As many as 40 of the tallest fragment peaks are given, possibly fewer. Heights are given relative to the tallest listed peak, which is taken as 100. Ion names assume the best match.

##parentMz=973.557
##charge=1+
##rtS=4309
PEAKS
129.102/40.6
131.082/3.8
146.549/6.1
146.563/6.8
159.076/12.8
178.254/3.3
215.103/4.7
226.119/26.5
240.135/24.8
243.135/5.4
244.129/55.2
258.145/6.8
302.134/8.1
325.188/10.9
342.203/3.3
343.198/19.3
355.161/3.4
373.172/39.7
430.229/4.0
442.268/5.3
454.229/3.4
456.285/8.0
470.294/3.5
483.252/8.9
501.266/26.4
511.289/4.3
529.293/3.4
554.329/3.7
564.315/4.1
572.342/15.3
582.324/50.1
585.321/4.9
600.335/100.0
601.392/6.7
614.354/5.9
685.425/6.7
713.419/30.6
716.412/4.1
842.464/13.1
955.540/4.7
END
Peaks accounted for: 601.392 y_5, 716.412 y_6, 159.076 b_2, 258.145 b_3, 373.172 b_4, 501.266 b_5, 600.335 b_6, 713.419 b_7, 842.464 b_8, 243.135 y_2-H2O, 355.161 b_4-H2O, 483.252 b_5-H2O, 582.324 b_6-H2O, 131.082 a_2, 572.342 a_6, 685.425 a_7, 955.540 precursor-H2O, 215.103 VD internal, 244.129 DK internal, 302.134 SVD internal, 342.203 VLE internal, 343.198 VDK internal, 430.229 SVDK internal, 442.268 VDKV internal, 456.285 DKVL internal, 470.294 KVLE internal
Ranked matches:
#1 ASVDKVLEL (95%)
#2 EKDKVIEI (5%)
Modifications: none; Molecular formula: C43H76N10O15; Intensity explained: 75%; Bonds covered: 7 of 8; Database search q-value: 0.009; Protein match: Heterogeneous nuclear ribonucleoprotein D-like (HNRNPDL, O14979); Residues: 200-208; Observed mass: 972.550 Da; Stretches of unproven order: A1-S2

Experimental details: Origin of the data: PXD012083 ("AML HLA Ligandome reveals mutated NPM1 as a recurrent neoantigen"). Species: Homo sapiens. Experimental condition: clinical group: acute myeloid leukemia; extract: HLA-bound peptides (immunoprecipitation). Prep note: protease digestion skipped. Note that fragmentation was by HCD.